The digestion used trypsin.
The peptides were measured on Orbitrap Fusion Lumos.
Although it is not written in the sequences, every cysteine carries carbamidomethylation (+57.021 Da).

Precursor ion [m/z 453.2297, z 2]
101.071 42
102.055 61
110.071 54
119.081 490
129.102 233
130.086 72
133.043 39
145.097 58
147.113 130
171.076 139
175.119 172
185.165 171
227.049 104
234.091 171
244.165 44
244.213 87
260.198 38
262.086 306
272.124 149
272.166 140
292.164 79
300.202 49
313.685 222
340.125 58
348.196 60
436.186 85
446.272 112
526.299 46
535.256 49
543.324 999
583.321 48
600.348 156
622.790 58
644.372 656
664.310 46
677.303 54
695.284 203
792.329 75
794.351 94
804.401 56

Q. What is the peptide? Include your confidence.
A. TCTPSALR
Confidence: 99%
Could also be: none found

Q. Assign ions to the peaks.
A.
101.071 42 unknown
102.055 61 unknown
110.071 54 unknown
119.081 490 unknown
129.102 233 unknown
130.086 72 unknown
133.043 39 immonium C(cam)
145.097 58 unknown
147.113 130 unknown
171.076 139 unknown
175.119 172 y1
185.165 171 unknown
227.049 104 unknown
234.091 171 a2
244.165 44 unknown
244.213 87 unknown
260.198 38 unknown
262.086 306 b2
272.124 149 unknown
272.166 140 y5^2+
292.164 79 unknown
300.202 49 unknown
313.685 222 y6-H2O^2+
340.125 58 unknown
348.196 60 unknown
436.186 85 unknown
446.272 112 y4
526.299 46 y5-NH3
535.256 49 unknown
543.324 999 y5
583.321 48 unknown
600.348 156 unknown
622.790 58 unknown
644.372 656 y6
664.310 46 unknown
677.303 54 unknown
695.284 203 unknown
792.329 75 unknown
794.351 94 unknown
804.401 56 y7
Likely co-fragmented peptide: IVCVCEK [z=2] - y1 147.113, y3 436.186, y4 535.256, y5 695.284, y6 794.351